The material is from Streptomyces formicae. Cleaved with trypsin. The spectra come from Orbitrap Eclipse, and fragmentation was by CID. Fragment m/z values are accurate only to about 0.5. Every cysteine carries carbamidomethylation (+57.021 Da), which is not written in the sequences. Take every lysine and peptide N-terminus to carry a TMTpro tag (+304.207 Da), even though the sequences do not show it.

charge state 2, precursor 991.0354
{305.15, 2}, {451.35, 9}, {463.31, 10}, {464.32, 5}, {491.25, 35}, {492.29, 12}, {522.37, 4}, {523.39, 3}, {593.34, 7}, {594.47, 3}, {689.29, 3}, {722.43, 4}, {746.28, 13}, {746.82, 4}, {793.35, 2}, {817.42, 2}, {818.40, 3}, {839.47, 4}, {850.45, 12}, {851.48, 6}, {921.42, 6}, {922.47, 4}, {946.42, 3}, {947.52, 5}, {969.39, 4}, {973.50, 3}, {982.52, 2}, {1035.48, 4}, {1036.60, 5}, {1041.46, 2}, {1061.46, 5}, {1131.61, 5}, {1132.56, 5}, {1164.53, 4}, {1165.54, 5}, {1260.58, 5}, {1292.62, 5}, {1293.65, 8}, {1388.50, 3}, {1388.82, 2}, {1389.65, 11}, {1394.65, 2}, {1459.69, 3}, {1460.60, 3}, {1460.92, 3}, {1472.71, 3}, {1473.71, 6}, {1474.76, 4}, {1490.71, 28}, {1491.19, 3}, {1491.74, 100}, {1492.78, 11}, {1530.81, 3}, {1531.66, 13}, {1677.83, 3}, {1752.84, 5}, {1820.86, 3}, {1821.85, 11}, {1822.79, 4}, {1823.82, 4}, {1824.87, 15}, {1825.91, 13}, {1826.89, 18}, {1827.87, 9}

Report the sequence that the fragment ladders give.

The precursor appears at m/z 991.0354 with charge 2+; its neutral mass is 1980.056 Da.

Here is the y series, read from the C-terminus and starting from water plus a proton (19.018):
y1 451.35: +432.33 = K(+304.21)
y2 522.37: +71.02 = A
y3 593.34: +70.97 = A
y4 722.43: +129.09 = E
y5 793.35: +70.92 = A
y6 850.45: +57.10 = G
y7 921.42: +70.97 = A
y8 1035.48: +114.06 = N
y9 1164.53: +129.05 = E
y ion 1292.62: +128.09 = a gap (could be Q, or A + G, in either order)
y ion 1490.71: +198.09 = a gap (could be P + T, or V + V, in either order)
Last y -> MH+ (whole peptide): 490.35 = W with the terminal +304.21

b ions read from the N-terminal end; the starting point is a proton (1.007):
b1 491.25: +490.24 = W with the terminal +304.21
b3 689.29: +198.04 = a gap (could be P + T, or V + V, in either order)
b4 746.28: +56.99 = G
b5 817.42: +71.14 = A
b6 946.42: +129.00 = E
b8 1131.61: +185.19 = a gap (could be A + N, or G + Q, in either order)
b ion 1388.50: +256.89 = a gap (could be A + W, or C(+57.02) + P, or E + Q, or R + T, in either order)
b ion 1459.69: +71.19 = A
b ion 1530.81: +71.12 = A
The whole peptide (MH+ - H2O) lies 432.24 above the last b ion, matching K(+304.21)

These singly charged ions give only part of the sequence: W<198.04>GAENAGAEAAK.

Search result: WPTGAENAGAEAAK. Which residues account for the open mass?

- PT: calculated 198.100, observed 198.04
The whole peptide comes to 1980.056 Da, against 1980.056 measured.

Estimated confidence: 99%
Annotation:
mz,ion
451.35,y1
463.31,a1
491.25,b1
492.29,b1 isotope
522.37,y2
593.34,y3
594.47,y3 isotope
689.29,b3
722.43,y4
746.28,b4
793.35,y5
817.42,b5
850.45,y6
851.48,y6 isotope
921.42,y7
922.47,y7 isotope
946.42,b6
1035.48,y8
1131.61,b8
1164.53,y9
1292.62,y11
1388.50,b11
1459.69,b12
1472.71,y13-18
1473.71,y13-17
1474.76,y13-17 isotope
1490.71,y13
1530.81,b13